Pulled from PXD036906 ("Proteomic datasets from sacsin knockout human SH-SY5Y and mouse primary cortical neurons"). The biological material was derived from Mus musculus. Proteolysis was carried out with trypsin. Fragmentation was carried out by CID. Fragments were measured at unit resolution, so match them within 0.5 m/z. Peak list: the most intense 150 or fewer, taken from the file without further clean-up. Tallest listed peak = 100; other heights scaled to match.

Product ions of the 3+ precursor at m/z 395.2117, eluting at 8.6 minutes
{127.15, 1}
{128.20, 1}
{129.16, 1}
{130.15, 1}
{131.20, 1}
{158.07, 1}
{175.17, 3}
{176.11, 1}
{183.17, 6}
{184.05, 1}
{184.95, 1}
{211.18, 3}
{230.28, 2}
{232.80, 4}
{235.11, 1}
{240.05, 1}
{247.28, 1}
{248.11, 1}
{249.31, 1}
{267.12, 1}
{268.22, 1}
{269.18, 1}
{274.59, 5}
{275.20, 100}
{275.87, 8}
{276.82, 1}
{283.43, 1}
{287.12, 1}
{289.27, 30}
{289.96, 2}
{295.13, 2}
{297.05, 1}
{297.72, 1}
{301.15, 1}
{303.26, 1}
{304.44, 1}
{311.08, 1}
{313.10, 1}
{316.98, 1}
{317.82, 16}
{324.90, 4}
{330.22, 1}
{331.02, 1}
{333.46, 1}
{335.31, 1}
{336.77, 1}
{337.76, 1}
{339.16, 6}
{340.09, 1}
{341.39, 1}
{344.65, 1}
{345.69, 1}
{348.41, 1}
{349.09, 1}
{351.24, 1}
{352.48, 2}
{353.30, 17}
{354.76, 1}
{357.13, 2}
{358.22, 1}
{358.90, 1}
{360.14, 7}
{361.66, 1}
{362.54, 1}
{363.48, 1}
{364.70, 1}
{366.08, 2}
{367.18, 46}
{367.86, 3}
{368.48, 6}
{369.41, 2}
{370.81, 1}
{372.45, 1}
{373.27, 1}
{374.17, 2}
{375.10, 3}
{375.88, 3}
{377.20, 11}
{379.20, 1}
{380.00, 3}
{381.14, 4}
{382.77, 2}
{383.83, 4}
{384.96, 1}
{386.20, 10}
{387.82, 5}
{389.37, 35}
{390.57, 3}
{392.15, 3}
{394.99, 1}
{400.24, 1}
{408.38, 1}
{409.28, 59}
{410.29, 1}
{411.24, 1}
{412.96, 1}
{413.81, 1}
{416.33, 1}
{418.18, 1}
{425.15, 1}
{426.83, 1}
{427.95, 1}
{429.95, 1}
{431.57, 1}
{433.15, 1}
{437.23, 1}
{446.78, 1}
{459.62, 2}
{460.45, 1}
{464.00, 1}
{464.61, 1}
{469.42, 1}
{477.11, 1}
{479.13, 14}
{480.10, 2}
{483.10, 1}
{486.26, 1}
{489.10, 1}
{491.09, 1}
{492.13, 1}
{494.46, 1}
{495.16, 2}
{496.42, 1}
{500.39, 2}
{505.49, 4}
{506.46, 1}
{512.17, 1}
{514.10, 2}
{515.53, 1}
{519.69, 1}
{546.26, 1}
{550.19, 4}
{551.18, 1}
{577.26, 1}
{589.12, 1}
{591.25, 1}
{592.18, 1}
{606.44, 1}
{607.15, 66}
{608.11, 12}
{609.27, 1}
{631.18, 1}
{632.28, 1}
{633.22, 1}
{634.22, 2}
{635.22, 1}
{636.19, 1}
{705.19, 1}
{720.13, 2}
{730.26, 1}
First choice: [TMT6plex]-HPLGASGC[Carbamidomethyl]R, near certain, 99%
Calculated monoisotopic mass: 1182.6131 Da; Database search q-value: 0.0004; Stretches of unproven order: P2-L3, G7-C8
Ions assigned:
| m/z | ion |
|---|---|
| 175.17 | y1 |
| 275.20 | y5 2+ |
| 289.27 | b3 2+ |
| 317.82 | b4 2+ |
| 339.16 | a1 |
| 353.30 | b5 2+ |
| 367.18 | b1 |
| 374.17 | y3-H2O |
| 375.10 | y3-NH3 |
| 389.37 | precursor-H2O 3+ |
| 392.15 | y3 |
| 409.28 | y8 2+ |
| 479.13 | y4 |
| 480.10 | y4 isotope |
| 505.49 | b8 2+ |
| 550.19 | y5 |
| 551.18 | y5 isotope |
| 607.15 | y6 |
| 608.11 | y6 isotope |